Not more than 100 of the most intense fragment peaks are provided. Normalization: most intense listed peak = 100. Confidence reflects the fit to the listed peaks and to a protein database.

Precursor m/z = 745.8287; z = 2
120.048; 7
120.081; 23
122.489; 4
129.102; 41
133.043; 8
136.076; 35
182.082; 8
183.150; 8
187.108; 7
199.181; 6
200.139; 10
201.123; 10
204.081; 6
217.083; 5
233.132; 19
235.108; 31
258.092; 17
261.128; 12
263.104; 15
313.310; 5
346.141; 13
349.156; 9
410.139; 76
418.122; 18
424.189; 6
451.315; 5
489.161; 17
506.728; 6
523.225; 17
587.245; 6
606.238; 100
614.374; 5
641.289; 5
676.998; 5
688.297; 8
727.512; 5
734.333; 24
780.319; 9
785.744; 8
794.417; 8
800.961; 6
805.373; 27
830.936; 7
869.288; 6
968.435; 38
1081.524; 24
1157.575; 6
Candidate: DFM(ox)LYAKPC(cam)C(cam)AV
Chance of being right: 99%
Modifications: oxidation on M3, carbamidomethylation on C9 and carbamidomethylation on C10 | Molecular formula: C65H99N15O19S3 | Matched intensity: 73% | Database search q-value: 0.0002 | Order not shown by the fragments: D1-F2, P8-C9, C10-V12
Peak assignments:
120.08: imm(F)
133.04: imm(C(cam))
136.08: imm(Y)
200.14: internal AK
233.13: internal M(ox)L-CO
235.11: a2
258.09: internal PC(cam)
261.13: internal M(ox)L
263.10: b2
346.14: b3-CH4SO
349.16: y3
410.14: b3
418.12: internal PC(cam)C(cam)
424.19: internal M(ox)LY
489.16: internal PC(cam)C(cam)A
523.23: b4
606.24: y5
734.33: y6
805.37: y7
968.44: y8
1081.52: y9

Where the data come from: Proteins were subjected to digestion with Asp-N. Data were collected with HCD fragmentation on Orbitrap Exploris 480.